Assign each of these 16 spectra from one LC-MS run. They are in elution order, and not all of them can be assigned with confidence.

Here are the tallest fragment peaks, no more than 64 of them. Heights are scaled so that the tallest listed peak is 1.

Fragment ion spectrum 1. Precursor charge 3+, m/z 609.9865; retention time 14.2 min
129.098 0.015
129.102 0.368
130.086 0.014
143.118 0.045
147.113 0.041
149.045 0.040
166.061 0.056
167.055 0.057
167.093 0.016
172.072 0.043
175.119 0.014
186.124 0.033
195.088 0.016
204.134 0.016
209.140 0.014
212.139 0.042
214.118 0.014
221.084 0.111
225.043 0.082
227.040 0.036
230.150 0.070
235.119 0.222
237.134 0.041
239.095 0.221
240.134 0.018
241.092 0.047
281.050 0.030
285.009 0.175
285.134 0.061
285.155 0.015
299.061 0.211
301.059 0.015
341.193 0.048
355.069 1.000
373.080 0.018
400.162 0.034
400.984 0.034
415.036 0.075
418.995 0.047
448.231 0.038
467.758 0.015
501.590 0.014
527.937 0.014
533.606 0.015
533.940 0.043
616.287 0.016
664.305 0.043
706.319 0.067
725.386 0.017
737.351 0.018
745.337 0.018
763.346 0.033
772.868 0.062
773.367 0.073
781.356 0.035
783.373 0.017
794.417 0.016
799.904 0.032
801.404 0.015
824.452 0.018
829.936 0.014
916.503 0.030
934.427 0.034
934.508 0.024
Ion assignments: none made
Call: unassigned

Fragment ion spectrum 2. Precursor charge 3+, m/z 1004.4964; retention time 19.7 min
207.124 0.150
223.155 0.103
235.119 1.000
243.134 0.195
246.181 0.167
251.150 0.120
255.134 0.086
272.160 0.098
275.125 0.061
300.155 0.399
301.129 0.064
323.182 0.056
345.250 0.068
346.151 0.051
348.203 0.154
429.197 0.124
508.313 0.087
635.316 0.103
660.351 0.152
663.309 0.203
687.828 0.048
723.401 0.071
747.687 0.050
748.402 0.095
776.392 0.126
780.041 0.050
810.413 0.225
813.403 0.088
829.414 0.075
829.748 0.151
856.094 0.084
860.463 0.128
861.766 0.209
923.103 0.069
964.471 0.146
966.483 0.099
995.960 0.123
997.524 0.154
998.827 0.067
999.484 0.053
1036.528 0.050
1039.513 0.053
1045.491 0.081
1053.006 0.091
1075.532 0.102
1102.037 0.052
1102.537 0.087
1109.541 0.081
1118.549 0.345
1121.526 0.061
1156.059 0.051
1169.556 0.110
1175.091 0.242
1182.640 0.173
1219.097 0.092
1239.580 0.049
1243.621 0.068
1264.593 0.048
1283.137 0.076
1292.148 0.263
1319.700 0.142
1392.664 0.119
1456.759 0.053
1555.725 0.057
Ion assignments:
- 246.181: y2+ +VK
- 345.250: y3+ +V
- 508.313: y4+ +Y
- 723.401: y6+ +NT
- 860.463: y7+ +H
- 997.524: y8+ +H
- 1182.640: y10+ +GK
- 1319.700: y11+ +H
- 660.351: y11++
- 1456.759: y12+ +H
- 810.413: y13++ +Y
- 1039.513: y17++
- 1118.549: y19++ +SA
- 1175.091: y20++ +I
- 1243.621: y21++ +H
- 1292.148: y22++ +P
- 300.155: b3+ +DAL
- 429.197: b4+ +E
- 663.309: b6+ +PH
- 776.392: b7+ +I
- 1392.664: b13+
- 1555.725: b14+ +Y
- 966.483: y16-NH3++
- 1109.541: y19-H2O++
- 1283.137: y22-H2O++
- 1045.491: b10-H2O+
- 687.828: b13-H2O++
- 272.160: a3+
- 635.316: a6+
- 748.402: a7+
- 998.827: precursor-NH3+++
- 207.124: int PH-CO
- 223.155: int HI-CO
- 235.119: int PH
- 243.134: int LE
- 251.150: int HI
- 275.125: int HH
- 301.129: int YH
- 323.182: int HGK
- 348.203: int PHI
Call: DALEPHISAETLDYHHGKHHNTYVVK - near certain

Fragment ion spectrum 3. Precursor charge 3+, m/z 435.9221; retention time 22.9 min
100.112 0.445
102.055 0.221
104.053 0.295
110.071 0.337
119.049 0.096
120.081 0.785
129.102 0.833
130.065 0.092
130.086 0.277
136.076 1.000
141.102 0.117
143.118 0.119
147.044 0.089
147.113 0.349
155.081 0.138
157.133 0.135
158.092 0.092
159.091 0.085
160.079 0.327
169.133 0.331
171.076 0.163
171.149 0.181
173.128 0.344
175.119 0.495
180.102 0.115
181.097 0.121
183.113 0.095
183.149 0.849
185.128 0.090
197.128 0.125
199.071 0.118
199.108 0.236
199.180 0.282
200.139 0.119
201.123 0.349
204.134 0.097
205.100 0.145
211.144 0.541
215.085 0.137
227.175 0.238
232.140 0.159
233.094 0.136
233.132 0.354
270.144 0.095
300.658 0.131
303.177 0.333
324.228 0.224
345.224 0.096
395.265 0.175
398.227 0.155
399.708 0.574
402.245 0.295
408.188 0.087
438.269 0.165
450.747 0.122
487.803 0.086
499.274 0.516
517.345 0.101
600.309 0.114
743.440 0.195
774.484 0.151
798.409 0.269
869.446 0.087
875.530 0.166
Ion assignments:
- 175.119: y1+ +R
- 517.345: y4+ +TIK
- 774.484: y7+ +GSL
- 875.530: y8+ +T
- 438.269: y8++
- 487.803: y9++ +V
- 233.094: b2+ +MT
- 158.092: y1-NH3+
- 200.139: y3-NH3++
- 215.085: b2-H2O+
- 205.100: a2+
- 104.053: imm(M)
Call: MTVVTGSLTIKR - very likely

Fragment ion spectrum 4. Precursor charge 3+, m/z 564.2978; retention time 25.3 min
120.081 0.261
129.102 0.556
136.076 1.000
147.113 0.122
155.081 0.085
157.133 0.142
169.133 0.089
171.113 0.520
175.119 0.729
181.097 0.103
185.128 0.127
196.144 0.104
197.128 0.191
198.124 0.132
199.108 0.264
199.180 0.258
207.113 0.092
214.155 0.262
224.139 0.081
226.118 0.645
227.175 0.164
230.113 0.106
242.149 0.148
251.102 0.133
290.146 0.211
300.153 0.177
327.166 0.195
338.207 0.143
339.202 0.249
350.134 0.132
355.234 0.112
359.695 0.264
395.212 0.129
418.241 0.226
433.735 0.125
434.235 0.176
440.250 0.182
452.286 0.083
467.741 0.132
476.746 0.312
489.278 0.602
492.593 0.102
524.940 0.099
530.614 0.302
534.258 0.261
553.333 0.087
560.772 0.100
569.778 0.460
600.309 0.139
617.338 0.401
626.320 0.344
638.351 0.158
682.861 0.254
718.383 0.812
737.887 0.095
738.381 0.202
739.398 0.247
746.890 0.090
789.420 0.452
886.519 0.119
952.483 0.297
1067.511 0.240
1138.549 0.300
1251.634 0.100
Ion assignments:
- 175.119: y1+ +R
- 290.146: y2+ +D
- 418.241: y3+ +K
- 489.278: y4+ +A
- 617.338: y5+ +Q
- 718.383: y6+ +T
- 359.695: y6++
- 789.420: y7+ +A
- 395.212: y7++
- 952.483: y8+ +Y
- 476.746: y8++
- 1067.511: y9+ +D
- 534.258: y9++
- 1138.549: y10+ +A
- 569.778: y10++
- 1251.634: y11+ +L
- 626.320: y11++
- 682.861: y12++ +L
- 746.890: y13++ +Q
- 530.614: y14+++ +P
- 199.108: b2+ +TP
- 327.166: b3+ +Q
- 440.250: b4+ +L
- 553.333: b5+ +L
- 739.398: b7+ +AD
- 600.309: y5-NH3+
- 467.741: y8-H2O++
- 560.772: y10-H2O++
- 737.887: y13-H2O++
- 738.381: y13-NH3++
- 181.097: b2-H2O+
- 171.113: a2+
- 157.133: int LA-CO
- 185.128: int LA
- 198.124: int PQ-CO
- 199.180: int LL-CO
- 214.155: int QL-CO
- 226.118: int PQ
- 227.175: int LL
- 230.113: int TQ
- 242.149: int QL
- 300.153: int LAD
- 339.202: int PQL
- 350.134: int ADY
- 355.234: int QLL
- 452.286: int PQLL
- 638.351: int PQLLAD
- 136.076: imm(Y)
Call: TPQLLADYATQAKDR - near certain

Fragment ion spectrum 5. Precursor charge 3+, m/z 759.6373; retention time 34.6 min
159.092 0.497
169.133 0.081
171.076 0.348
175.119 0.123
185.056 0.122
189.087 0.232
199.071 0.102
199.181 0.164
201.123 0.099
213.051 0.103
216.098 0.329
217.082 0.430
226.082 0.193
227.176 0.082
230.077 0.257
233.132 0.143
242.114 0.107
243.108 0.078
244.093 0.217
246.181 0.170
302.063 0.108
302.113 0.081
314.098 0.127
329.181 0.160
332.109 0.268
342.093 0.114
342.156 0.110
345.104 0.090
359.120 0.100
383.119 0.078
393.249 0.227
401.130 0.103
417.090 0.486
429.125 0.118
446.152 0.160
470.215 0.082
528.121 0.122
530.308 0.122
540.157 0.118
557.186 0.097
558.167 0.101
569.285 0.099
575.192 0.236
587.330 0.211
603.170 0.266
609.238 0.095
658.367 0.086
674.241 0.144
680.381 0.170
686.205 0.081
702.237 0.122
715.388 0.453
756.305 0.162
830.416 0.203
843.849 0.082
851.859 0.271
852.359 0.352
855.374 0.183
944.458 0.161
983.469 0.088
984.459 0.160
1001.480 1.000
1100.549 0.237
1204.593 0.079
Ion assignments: none made
Call: unknown

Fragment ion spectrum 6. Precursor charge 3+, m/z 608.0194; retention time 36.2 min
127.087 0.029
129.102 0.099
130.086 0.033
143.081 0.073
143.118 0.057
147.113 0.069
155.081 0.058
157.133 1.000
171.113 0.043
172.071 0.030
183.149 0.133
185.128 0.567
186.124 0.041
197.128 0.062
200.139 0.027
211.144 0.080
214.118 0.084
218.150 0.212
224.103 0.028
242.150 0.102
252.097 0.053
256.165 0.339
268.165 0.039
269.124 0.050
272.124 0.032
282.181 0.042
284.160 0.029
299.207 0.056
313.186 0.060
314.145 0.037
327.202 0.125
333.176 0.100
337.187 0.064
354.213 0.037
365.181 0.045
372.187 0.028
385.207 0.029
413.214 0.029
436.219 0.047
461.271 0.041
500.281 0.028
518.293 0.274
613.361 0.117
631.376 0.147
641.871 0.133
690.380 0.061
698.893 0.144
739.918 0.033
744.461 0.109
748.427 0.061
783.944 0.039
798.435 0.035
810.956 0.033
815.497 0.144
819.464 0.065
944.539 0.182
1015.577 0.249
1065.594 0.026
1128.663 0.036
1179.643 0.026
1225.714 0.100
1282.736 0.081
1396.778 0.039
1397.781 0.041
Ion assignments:
- 147.113: y1+ +K
- 218.150: y2+ +A
- 333.176: y3+ +D
- 461.271: y4+ +K
- 518.293: y5+ +G
- 631.376: y6+ +I
- 744.461: y7+ +L
- 815.497: y8+ +A
- 944.539: y9+ +E
- 1015.577: y10+ +A
- 1128.663: y11+ +I
- 1225.714: y12+ +P
- 613.361: y12++
- 1282.736: y13+ +G
- 641.871: y13++
- 1396.778: y14+ +N
- 698.893: y14++
- 748.427: y15++ +V
- 783.944: y16++ +A
- 819.464: y17++ +A
- 185.128: b2+ +AI
- 256.165: b3+ +A
- 327.202: b4+ +A
- 129.102: y1-H2O+
- 130.086: y1-NH3+
- 200.139: y2-H2O+
- 500.281: y5-H2O+
- 690.380: y14-NH3++
- 739.918: y15-NH3++
- 810.956: y17-NH3++
- 157.133: a2+
- 299.207: a4+
- 127.087: int GP-CO
- 143.081: int AA
- 143.118: int AV-CO
- 155.081: int GP
- 171.113: int AV
- 172.071: int NG
- 183.149: int PI-CO
- 186.124: int GK
- 211.144: int PI
- 214.118: int VN
- 242.150: int AAV
- 268.165: int GPI
- 269.124: int NGP
- 272.124: int AEA
- 282.181: int PIA
- 372.187: int GKDA
- 385.207: int IAEA
- 1397.781: y14+ isotope
Call: AIAAVNGPIAEALIGKDAK - near certain

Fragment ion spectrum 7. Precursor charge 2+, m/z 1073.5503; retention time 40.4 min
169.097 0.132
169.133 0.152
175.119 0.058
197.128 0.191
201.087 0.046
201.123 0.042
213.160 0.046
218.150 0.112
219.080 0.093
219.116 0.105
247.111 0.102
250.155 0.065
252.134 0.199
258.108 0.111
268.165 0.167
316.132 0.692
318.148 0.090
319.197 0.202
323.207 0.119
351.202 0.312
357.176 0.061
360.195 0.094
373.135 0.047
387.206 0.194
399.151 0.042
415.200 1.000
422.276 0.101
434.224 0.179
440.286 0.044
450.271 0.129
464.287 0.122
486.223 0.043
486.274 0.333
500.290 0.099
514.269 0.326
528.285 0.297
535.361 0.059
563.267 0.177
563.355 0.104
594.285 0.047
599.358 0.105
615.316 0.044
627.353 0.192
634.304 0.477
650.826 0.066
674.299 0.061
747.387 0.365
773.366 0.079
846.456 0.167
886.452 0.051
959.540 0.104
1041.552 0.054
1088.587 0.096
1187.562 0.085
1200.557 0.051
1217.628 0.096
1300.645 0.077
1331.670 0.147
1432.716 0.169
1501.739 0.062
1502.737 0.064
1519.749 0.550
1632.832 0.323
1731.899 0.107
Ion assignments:
- 218.150: y2+ +AK
- 319.197: y3+ +T
- 434.224: y4+ +D
- 563.267: y5+ +E
- 634.304: y6+ +A
- 747.387: y7+ +I
- 846.456: y8+ +V
- 959.540: y9+ +L
- 1088.587: y10+ +E
- 1217.628: y11+ +E
- 1331.670: y12+ +N
- 1432.716: y13+ +T
- 1519.749: y14+ +S
- 1632.832: y15+ +I
- 1731.899: y16+ +V
- 197.128: b2+ +VP
- 268.165: b3+ +A
- 415.200: b4+ +M(ox)
- 514.269: b5+ +V
- 627.353: b6+ +I
- 1187.562: b11+
- 1300.645: b12+ +L
- 201.123: y2-NH3+
- 1501.739: y14-H2O+
- 250.155: b3-H2O+
- 351.202: b4-CH4SO+
- 450.271: b5-CH4SO+
- 563.355: b6-CH4SO+
- 169.133: a2+
- 387.206: a4+
- 486.274: a5+
- 599.358: a6+
- 1041.552: precursor-CH4SO++
- 169.097: int PA
- 201.087: int AE
- 213.160: int VI
- 219.080: int AM(ox)
- 219.116: int M(ox)V-CO
- 247.111: int M(ox)V
- 316.132: int PAM(ox)
- 318.148: int AM(ox)V
- 360.195: int M(ox)VI
- 373.135: int NEE
- 486.223: int NEEL
- 528.285: int PAM(ox)VI
- 615.316: int PAM(ox)VIS
- 1502.737: y14-H2O+ isotope
Call: VPAM(ox)VISTNEELVIAEDTAK - near certain

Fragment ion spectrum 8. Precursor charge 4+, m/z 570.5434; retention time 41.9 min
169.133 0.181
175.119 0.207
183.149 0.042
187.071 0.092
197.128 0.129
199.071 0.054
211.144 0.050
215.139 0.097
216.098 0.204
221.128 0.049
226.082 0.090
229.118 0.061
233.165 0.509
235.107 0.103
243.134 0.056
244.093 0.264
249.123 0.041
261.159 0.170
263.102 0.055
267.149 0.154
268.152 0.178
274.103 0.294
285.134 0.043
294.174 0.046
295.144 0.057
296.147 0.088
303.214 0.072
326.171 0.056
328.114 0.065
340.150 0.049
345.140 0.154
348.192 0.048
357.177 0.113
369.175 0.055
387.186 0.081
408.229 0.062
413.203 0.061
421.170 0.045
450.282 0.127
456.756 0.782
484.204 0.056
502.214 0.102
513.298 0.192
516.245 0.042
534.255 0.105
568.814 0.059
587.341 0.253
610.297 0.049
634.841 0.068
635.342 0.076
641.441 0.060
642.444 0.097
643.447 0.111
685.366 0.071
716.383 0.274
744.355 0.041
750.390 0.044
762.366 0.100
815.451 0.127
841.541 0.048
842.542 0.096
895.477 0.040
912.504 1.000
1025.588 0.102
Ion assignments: none made
Call: unassigned
Part of the spectrum fits: FLSGELDFTNELPVEHFKR, charge 4, m/z 570.29; its peaks: y1+ 175.119, b2+ 261.159, y2+ 303.214, b3+ 348.192, y3+ 450.282, b5+ 534.255, y4+ 587.341, y5+ 716.383, b7+ 762.366, y6+ 815.451, y7+ 912.504, y8+ 1025.588

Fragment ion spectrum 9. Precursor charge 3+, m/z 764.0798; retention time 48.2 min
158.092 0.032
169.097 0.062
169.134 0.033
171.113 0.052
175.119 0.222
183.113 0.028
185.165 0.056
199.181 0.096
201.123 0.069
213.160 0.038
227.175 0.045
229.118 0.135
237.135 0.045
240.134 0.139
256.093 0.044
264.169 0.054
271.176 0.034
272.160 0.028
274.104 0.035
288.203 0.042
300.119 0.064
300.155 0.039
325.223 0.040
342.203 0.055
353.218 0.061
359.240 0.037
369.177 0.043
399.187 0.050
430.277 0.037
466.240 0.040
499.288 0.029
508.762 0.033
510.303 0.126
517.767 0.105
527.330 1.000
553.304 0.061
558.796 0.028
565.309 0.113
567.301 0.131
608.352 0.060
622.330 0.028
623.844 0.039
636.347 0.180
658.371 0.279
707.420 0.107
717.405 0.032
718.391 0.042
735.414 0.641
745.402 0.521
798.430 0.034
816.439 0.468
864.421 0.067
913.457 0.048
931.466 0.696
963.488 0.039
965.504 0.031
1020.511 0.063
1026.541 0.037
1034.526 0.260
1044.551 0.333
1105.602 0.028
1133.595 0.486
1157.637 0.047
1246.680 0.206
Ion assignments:
- 175.119: y1+ +R
- 288.203: y2+ +L
- 359.240: y3+ +A
- 430.277: y4+ +A
- 527.330: y5+ +P
- 264.169: y5++
- 658.371: y6+ +M
- 745.402: y7+ +S
- 816.439: y8+ +A
- 931.466: y9+ +D
- 466.240: y9++
- 1044.551: y10+ +I
- 1157.637: y11+ +I
- 171.113: b2+ +GI
- 272.160: b3+ +T
- 499.288: b5+ +NL
- 636.347: b6+ +H
- 735.414: b7+ +V
- 1034.526: b10+ +PSD
- 517.767: b10++
- 1133.595: b11+ +V
- 567.301: b11++
- 1246.680: b12+ +I
- 623.844: b12++
- 158.092: y1-NH3+
- 271.176: y2-NH3+
- 510.303: y5-NH3+
- 798.430: y8-H2O+
- 913.457: y9-H2O+
- 1026.541: y10-H2O+
- 369.177: b4-NH3+
- 717.405: b7-H2O+
- 718.391: b7-NH3+
- 508.762: b10-H2O++
- 608.352: a6+
- 707.420: a7+
- 1105.602: a11+
- 169.097: int PA
- 185.165: int VI-CO
- 199.181: int II-CO
- 201.123: int ID-CO
- 213.160: int VI
- 227.175: int II
- 229.118: int ID
- 237.135: int HV
- 240.134: int PAA
- 256.093: int DAS-H2O
- 274.104: int DAS
- 300.119: int PSD
- 300.155: int IDA
- 342.203: int IID
- 353.218: int PAAL
- 399.187: int VPSD
Call: GITNLHVPSDVIIDASMPAALR - near certain

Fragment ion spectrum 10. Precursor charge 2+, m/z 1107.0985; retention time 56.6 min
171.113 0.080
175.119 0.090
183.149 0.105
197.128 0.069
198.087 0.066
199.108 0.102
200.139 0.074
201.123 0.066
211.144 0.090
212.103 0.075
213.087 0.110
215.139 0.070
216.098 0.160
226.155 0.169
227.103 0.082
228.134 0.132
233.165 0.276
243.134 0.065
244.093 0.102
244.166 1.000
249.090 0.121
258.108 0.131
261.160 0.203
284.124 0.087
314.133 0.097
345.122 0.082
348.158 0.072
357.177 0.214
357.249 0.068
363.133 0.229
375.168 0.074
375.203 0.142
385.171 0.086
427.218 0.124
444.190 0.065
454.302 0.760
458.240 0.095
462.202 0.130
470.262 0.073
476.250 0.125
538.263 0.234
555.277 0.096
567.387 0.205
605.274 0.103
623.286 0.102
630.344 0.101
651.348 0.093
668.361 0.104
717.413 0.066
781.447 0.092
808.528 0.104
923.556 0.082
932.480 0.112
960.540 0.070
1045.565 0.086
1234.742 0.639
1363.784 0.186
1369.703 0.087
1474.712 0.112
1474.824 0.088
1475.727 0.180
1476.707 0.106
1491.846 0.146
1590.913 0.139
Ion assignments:
- 244.166: y2+ +PK
- 357.249: y3+ +L
- 454.302: y4+ +P
- 567.387: y5+ +L
- 808.528: y7+ +QL
- 923.556: y8+ +D
- 1234.742: y11+ +PTI
- 1363.784: y12+ +E
- 1491.846: y13+ +Q
- 1590.913: y14+ +V
- 261.160: b2+ +FI
- 375.203: b3+ +N
- 476.250: b4+ +T
- 623.286: b5+ +M(ox)
- 226.155: y2-H2O+
- 1474.824: y13-NH3+
- 458.240: b4-H2O+
- 605.274: b5-H2O+
- 233.165: a2+
- 171.113: int PT-CO
- 183.149: int LP-CO
- 197.128: int TI-H2O
- 198.087: int NT-H2O
- 199.108: int PT
- 200.139: int IN-CO
- 211.144: int LP
- 215.139: int TI
- 216.098: int NT
- 227.103: int EP
- 228.134: int IN
- 244.093: int DQ
- 249.090: int TM(ox)
- 258.108: int QE
- 345.122: int NTM(ox)-H2O
- 348.158: int TM(ox)V
- 357.177: int VQE
- 363.133: int NTM(ox)
- 375.168: int M(ox)VQ
- 427.218: int PTID
- 462.202: int NTM(ox)V
- 470.262: int IDQL
- 555.277: int PTIDQ
- 668.361: int PTIDQL
Call: FINTM(ox)VQEPTIDQLLPLPK - near certain

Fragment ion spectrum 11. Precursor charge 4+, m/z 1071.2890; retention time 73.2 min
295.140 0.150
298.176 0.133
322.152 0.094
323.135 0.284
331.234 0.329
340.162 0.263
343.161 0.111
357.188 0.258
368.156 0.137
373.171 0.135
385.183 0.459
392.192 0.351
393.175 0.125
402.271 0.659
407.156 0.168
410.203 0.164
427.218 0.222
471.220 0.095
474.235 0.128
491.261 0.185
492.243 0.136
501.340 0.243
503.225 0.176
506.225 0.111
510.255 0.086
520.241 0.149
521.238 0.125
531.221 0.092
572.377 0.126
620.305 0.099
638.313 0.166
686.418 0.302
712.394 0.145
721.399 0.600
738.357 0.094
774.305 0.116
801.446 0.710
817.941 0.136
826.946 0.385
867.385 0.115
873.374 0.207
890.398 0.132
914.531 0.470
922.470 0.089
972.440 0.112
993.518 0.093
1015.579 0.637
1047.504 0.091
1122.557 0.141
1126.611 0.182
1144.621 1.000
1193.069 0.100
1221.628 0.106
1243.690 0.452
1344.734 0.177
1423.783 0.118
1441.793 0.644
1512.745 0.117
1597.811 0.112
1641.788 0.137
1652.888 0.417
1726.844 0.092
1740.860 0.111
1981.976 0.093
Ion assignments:
- 331.234: y3+ +IAK
- 402.271: y4+ +A
- 501.340: y5+ +V
- 572.377: y6+ +A
- 686.418: y7+ +N
- 801.446: y8+ +D
- 914.531: y9+ +L
- 1015.579: y10+ +T
- 1144.621: y11+ +E
- 1243.690: y12+ +V
- 1344.734: y13+ +T
- 1441.793: y14+ +P
- 721.399: y14++
- 1652.888: y16+ +PN
- 826.946: y16++
- 385.183: b4+
- 890.398: b8+
- 1981.976: b18+
- 1126.611: y11-H2O+
- 1423.783: y14-H2O+
- 712.394: y14-H2O++
- 817.941: y16-H2O++
- 368.156: b4-NH3+
- 531.221: b5-NH3+
- 774.305: b7-NH3+
- 873.374: b8-NH3+
- 972.440: b9-NH3+
- 1047.504: b19-NH3++
- 1193.069: b22-NH3++
- 357.188: a4+
- 298.176: int PTV
- 343.161: int DQV
- 373.171: int SGVE
- 407.156: int YDQ
- 410.203: int PNPT
- 427.218: int PTVE
- 506.225: int VYDQ
- 638.313: int PNPTVE
Call: NNGVYDQVVAALVDHSWIEFSGVEPNPTVETLDNAVAIAK - very likely

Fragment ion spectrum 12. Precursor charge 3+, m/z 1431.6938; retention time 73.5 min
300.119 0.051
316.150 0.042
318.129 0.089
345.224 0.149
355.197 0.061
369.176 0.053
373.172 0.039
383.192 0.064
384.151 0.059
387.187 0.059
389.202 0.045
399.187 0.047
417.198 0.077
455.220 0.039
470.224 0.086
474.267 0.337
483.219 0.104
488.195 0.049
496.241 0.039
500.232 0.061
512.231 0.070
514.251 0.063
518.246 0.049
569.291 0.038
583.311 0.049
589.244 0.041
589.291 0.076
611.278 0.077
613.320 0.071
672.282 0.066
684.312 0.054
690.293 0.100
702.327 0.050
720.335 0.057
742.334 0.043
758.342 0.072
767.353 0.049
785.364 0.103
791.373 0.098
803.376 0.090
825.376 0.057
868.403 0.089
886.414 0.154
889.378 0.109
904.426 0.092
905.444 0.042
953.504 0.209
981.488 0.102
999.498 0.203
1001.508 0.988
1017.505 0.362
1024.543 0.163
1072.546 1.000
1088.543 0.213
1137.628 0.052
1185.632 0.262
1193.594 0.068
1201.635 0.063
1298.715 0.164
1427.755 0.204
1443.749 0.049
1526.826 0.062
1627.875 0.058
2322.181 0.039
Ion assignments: none made
Call: no reliable match

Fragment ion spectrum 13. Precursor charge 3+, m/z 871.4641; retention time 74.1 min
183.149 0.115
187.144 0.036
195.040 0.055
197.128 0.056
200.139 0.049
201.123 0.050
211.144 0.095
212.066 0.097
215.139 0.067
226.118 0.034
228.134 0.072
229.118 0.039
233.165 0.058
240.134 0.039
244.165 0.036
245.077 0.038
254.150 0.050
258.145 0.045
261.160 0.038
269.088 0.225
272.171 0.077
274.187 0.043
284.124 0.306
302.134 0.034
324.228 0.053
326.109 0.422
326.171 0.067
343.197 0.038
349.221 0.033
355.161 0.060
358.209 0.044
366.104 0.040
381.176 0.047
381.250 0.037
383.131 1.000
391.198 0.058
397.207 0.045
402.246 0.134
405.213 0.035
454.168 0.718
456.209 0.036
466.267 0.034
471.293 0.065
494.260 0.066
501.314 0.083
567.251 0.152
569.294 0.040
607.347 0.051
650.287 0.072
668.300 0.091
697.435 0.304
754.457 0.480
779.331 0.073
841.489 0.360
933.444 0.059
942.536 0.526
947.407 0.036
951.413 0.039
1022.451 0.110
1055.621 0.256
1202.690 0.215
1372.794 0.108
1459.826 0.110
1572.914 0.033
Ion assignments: none made
Call: no peptide assigned

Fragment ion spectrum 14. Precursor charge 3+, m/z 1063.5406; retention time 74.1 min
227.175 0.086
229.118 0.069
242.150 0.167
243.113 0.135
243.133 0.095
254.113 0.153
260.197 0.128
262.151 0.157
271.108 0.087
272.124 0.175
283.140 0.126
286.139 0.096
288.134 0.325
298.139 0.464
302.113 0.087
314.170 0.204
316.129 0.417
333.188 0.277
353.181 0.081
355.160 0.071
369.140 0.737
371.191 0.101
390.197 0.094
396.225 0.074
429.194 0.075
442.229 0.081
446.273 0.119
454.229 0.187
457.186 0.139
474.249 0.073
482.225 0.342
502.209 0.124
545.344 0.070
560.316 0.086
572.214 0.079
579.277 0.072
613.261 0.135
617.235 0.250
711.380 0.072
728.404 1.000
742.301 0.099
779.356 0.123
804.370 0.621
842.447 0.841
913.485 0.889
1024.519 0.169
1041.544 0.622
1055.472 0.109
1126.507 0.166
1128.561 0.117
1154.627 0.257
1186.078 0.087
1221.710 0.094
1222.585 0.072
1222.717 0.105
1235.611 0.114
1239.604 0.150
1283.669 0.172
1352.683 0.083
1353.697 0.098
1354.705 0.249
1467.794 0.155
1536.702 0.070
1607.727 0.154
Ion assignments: none made
Call: no reliable match

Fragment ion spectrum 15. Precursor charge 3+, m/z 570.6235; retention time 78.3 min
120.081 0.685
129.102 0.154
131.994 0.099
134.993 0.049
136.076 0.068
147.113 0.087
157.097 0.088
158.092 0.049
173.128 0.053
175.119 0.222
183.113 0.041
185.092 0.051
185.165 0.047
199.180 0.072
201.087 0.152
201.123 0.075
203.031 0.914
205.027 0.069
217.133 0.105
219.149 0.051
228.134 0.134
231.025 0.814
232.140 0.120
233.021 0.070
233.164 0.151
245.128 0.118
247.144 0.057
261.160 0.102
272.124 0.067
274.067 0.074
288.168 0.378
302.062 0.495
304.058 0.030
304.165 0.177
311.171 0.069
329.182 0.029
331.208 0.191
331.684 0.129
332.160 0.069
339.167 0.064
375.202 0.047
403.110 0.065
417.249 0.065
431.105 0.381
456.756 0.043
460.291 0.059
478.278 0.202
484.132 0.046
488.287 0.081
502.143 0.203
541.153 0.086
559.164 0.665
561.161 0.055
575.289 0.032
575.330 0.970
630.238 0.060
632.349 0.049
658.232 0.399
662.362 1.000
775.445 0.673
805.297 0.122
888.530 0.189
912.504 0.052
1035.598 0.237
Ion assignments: none made
Call: no confident match

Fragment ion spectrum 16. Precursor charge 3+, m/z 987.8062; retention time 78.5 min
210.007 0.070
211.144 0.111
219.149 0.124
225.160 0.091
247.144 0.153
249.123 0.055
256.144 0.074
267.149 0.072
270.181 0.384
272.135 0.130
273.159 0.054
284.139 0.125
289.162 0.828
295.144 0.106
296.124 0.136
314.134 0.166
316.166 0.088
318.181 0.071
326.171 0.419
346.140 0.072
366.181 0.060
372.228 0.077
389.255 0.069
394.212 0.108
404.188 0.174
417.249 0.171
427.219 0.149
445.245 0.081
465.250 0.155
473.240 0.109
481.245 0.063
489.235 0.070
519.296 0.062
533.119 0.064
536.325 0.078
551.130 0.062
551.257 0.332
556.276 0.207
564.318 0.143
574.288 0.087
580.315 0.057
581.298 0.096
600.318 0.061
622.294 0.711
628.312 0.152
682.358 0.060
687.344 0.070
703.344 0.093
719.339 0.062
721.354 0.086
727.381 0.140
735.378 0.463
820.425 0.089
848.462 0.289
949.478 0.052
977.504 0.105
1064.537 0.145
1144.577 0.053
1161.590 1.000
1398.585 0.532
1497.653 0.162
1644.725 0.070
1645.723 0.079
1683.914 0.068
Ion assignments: none made
Call: not identified

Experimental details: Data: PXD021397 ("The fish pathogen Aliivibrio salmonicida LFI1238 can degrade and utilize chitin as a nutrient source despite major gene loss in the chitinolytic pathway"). organism=Aliivibrio salmonicida LFI1238. Sample details: strain: LFI1238; medium: minimal medium with 1% beta-chitin as sole carbon source; time: mid-exponential phase. Proteins were proteolysed with trypsin. Which instrument and fragmentation? Q Exactive and HCD.